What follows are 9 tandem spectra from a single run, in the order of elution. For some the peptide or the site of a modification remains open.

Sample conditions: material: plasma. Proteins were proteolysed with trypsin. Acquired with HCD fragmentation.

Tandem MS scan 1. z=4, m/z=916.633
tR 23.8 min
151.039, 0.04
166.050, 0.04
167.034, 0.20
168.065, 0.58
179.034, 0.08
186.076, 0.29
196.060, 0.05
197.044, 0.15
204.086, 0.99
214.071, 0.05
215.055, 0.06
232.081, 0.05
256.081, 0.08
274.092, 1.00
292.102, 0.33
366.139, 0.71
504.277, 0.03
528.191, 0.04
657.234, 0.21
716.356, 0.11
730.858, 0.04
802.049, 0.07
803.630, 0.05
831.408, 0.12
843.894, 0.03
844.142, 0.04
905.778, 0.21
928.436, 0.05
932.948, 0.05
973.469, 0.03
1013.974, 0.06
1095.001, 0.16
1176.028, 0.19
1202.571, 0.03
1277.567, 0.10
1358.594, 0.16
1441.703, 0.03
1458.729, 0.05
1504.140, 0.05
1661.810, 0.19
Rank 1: unassigned

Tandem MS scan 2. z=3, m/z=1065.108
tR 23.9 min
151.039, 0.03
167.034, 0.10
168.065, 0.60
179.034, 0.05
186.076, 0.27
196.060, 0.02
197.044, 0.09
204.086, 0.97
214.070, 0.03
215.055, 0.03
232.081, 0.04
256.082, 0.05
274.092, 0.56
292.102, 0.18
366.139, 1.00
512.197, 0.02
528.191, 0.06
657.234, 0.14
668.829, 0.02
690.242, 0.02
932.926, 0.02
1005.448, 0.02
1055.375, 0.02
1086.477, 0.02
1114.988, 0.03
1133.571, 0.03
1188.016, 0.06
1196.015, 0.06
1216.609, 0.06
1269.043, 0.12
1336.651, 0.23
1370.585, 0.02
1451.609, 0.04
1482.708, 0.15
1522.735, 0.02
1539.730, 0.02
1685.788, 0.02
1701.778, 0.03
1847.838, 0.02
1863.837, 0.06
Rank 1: no peptide assigned

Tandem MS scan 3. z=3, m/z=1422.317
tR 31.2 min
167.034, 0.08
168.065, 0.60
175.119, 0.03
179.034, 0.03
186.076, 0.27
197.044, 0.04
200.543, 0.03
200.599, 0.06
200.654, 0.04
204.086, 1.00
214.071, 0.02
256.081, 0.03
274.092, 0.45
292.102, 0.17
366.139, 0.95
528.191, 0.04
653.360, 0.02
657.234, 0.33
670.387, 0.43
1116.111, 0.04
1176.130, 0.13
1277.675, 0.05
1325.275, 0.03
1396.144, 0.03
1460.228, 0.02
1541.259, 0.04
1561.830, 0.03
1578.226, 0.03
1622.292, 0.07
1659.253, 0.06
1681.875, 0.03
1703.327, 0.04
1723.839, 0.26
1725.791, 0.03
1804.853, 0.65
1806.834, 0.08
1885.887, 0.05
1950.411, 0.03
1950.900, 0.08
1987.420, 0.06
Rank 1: no peptide assigned

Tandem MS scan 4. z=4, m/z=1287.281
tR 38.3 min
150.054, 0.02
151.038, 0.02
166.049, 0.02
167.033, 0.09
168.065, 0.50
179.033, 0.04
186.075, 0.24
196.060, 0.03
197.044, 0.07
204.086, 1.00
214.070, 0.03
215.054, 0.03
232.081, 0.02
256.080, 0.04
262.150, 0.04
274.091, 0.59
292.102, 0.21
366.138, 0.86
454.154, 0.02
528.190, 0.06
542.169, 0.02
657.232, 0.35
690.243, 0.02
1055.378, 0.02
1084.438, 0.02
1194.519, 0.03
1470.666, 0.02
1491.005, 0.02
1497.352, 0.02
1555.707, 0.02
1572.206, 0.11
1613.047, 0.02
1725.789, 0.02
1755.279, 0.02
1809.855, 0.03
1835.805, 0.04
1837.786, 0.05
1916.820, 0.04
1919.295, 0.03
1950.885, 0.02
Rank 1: unassigned

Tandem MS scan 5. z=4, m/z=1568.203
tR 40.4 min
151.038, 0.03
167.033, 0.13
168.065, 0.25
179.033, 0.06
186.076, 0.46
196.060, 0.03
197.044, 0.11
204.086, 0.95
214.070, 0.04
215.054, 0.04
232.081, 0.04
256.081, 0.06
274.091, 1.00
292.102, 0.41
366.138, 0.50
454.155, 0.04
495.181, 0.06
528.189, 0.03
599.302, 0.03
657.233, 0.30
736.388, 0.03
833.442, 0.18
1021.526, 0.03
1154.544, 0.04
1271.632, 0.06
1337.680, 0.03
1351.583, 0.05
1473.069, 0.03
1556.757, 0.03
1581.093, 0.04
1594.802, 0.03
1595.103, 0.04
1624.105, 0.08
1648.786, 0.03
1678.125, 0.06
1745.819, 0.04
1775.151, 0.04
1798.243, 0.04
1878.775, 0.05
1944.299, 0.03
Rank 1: no confident match

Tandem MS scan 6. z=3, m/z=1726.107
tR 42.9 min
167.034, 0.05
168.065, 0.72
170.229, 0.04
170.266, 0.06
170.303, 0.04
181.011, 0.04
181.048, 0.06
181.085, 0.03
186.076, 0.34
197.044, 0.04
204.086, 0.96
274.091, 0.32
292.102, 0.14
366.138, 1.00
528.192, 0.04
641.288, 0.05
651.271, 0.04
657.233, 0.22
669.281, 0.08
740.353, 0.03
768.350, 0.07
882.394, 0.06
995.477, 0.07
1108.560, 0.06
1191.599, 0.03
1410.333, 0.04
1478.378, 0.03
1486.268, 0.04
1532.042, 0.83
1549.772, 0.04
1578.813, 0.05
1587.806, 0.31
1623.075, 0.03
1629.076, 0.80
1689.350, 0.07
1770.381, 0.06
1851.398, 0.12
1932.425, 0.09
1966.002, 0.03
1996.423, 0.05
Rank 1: ESVTDHVNLITPLEKPLQN(HexNAc4Hex5NeuAc2)FTLC(cam)FR (confidence 90%)
Fragment annotation: 669.281 -> b6, 768.350 -> b7, 882.394 -> b8, 995.477 -> b9, 1108.560 -> b10, 651.271 -> b6-H2O, 1191.599 -> b11-H2O, 641.288 -> a6, 740.353 -> a7, 168.065 -> HexNAc-2H2O oxonium, 186.076 -> HexNAc-H2O oxonium, 204.086 -> HexNAc oxonium, 274.091 -> NeuAc-H2O oxonium, 292.102 -> NeuAc oxonium, 366.138 -> HexHexNAc oxonium, 528.192 -> Hex2HexNAc oxonium, 657.233 -> HexHexNAcNeuAc oxonium, 1486.268 -> Y0 2+, 1587.806 -> Y1 2+, 1689.350 -> Y2 2+, 1770.381 -> Y3 2+, 1851.398 -> Y4 2+, 1932.425 -> Y5 2+

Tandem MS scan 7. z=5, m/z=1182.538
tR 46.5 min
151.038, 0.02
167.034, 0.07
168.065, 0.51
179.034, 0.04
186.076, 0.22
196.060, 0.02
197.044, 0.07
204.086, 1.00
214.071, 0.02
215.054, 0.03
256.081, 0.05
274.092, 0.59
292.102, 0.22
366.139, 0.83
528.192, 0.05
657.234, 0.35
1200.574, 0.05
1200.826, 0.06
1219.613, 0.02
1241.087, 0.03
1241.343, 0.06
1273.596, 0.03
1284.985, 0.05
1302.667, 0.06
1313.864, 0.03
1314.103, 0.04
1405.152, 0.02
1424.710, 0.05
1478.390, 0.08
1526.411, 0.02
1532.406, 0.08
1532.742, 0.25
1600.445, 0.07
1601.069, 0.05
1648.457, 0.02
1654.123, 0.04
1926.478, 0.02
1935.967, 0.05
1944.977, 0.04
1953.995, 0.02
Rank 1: no peptide assigned

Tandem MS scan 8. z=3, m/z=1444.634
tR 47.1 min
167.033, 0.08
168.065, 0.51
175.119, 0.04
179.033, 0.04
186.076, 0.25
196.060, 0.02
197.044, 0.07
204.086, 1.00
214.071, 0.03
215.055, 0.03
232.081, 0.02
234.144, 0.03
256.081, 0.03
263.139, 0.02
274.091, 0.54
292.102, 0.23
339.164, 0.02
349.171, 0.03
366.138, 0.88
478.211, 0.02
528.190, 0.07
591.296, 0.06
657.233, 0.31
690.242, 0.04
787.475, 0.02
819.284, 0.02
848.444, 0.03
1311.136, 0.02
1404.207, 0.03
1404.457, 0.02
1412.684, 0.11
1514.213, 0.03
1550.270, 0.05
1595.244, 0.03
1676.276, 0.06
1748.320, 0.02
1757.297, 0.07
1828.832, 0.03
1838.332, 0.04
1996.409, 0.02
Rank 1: VYLQGLIDC(cam)YLFGNSSTVLEDSK plus an N-glycan near 1711 Da; its composition is open (confidence 90%)
Fragment annotation: 234.144 -> y2, 349.171 -> y3, 478.211 -> y4, 591.296 -> y5, 263.139 -> b2, 787.475 -> b7, 168.065 -> HexNAc-2H2O oxonium, 186.076 -> HexNAc-H2O oxonium, 204.086 -> HexNAc oxonium, 274.091 -> NeuAc-H2O oxonium, 292.102 -> NeuAc oxonium, 366.138 -> HexHexNAc oxonium, 528.190 -> Hex2HexNAc oxonium, 657.233 -> HexHexNAcNeuAc oxonium, 1311.136 -> Y0 2+, 1412.684 -> Y1 2+, 1514.213 -> Y2 2+, 1595.244 -> Y3 2+, 1676.276 -> Y4 2+, 1757.297 -> Y5 2+

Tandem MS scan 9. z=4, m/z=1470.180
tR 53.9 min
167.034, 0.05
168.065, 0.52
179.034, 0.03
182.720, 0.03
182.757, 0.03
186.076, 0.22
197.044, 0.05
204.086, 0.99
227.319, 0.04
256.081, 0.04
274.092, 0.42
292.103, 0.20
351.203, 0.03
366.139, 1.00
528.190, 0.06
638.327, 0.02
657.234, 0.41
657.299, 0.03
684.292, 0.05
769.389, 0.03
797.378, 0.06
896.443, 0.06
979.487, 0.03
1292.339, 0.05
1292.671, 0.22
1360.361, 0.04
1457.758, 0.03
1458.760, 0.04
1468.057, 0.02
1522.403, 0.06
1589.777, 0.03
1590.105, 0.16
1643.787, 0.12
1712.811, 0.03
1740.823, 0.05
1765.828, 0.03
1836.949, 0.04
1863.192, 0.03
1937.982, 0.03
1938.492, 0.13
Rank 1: unidentified